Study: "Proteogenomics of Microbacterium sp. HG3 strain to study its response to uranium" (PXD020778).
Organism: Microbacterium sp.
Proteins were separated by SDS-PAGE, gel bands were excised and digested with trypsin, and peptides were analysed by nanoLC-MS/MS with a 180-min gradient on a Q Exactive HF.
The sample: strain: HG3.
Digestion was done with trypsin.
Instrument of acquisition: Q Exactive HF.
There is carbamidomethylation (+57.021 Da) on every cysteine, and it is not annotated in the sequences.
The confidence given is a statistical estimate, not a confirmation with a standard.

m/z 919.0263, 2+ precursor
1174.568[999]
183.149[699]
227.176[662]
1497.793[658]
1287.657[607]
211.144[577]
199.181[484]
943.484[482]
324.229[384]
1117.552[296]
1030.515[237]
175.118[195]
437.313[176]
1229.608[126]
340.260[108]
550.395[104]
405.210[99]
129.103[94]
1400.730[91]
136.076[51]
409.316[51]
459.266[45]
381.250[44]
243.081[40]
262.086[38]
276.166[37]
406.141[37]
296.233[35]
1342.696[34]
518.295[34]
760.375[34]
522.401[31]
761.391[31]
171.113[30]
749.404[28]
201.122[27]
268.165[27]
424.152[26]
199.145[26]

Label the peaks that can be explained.
175.118: y1
405.210: y3
518.295: y4
943.484: y8
1030.515: y9
1117.552: y10
1174.568: y11
1287.657: y12
1400.730: y13
1497.793: y14
749.404: y14²⁺
227.176: b2
340.260: b3
437.313: b4
550.395: b5
199.181: a2
409.316: a4
522.401: a5
171.113: internal-LG
183.149: internal-LP-CO
211.144: internal-LP
324.229: internal-ILP
381.250: internal-PILG

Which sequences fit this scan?
LILPILGSSPEQAITER, 99%

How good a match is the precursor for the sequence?
m/z calculated: 919.0251. Resulting error: +1.3 ppm.

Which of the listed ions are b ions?
b2, b3, b4 and b5.